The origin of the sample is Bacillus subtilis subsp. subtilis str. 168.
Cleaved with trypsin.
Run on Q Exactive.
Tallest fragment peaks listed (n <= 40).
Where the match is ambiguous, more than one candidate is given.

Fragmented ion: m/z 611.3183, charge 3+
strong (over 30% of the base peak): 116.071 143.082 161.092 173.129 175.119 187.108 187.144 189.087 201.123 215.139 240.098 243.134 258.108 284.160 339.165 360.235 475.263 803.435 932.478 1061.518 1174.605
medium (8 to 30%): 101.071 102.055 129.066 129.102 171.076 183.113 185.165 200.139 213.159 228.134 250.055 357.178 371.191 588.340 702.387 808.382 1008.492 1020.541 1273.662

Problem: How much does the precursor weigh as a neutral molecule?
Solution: 1830.933 Da. Working: subtract the proton mass 1.00728 from the m/z, then multiply by 3.

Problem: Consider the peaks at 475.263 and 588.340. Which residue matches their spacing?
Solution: The distance between the peaks is 113.077, which fits the residue mass of leucine or isoleucine (L/I), 113.084.

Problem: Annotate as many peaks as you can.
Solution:
| m/z | ion |
|---|---|
| 175.119 | y1 |
| 360.235 | y3 |
| 475.263 | y4 |
| 588.340 | y5 |
| 702.387 | y6 |
| 803.435 | y7 |
| 932.478 | y8 |
| 1061.518 | y9 |
| 1174.605 | y10 |
| 1273.662 | y11 |
| 189.087 | b2 |
| 171.076 | b2-H2O |
| 284.160 | b3-H2O |
| 161.092 | a2 |
| 185.165 | int. VL-CO |
| 187.144 | int. TI-CO |
| 200.139 | int. QV-CO |
| 213.159 | int. VL |
| 215.139 | int. TI |
| 228.134 | int. QV |
| 240.098 | int. EQ-H2O |
| 243.134 | int. IE |
| 258.108 | int. EQ |
| 339.165 | int. EQV-H2O |
| 357.178 | int. EQV |
| 371.191 | int. IEQ |
| 101.071 | Q immonium |
| 102.055 | E immonium |

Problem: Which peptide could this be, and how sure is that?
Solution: STIEQVLEETNIDGKR
Est. probability: 0.99

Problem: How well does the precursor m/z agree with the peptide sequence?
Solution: Error in ppm: +0.4 (calculated m/z 611.3181).

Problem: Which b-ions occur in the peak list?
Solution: b2.

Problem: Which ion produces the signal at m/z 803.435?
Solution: Identity of m/z 803.435: y7 - the last 7 residues (TNIDGKR), charge 1+.

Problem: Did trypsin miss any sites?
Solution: 1, located after K15.